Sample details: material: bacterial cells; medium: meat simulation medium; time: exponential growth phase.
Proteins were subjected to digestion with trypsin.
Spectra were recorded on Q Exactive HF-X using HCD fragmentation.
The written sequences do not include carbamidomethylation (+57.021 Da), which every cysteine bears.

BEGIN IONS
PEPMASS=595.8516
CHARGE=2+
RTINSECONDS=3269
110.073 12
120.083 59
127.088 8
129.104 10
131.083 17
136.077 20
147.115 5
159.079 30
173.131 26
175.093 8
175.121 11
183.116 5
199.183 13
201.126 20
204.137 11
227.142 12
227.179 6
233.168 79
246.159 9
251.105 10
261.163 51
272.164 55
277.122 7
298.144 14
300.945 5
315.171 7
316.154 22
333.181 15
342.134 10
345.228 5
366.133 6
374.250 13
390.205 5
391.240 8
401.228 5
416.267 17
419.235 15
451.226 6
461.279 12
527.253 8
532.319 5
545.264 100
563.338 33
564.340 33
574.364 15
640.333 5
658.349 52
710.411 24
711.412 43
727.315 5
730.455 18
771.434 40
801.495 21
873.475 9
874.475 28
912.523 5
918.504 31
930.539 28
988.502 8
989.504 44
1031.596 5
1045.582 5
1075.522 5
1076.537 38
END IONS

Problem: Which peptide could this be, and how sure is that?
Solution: {"LFEAGVLSGLGK": 0.99}

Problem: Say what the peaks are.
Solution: 120.083 Imm-F | 129.104 y1-H2O | 147.115 y1 | 204.137 y2 | 233.168 a2 | 261.163 b2 | 315.171 internal-SGLG | 390.205 b3 | 461.279 y5 | 574.364 y6 | 730.455 y8 | 801.495 y9 | 874.475 b9 | 912.523 y10-H2O | 930.539 y10

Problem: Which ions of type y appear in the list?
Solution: y1, y2, y5, y6, y8, y9 and y10.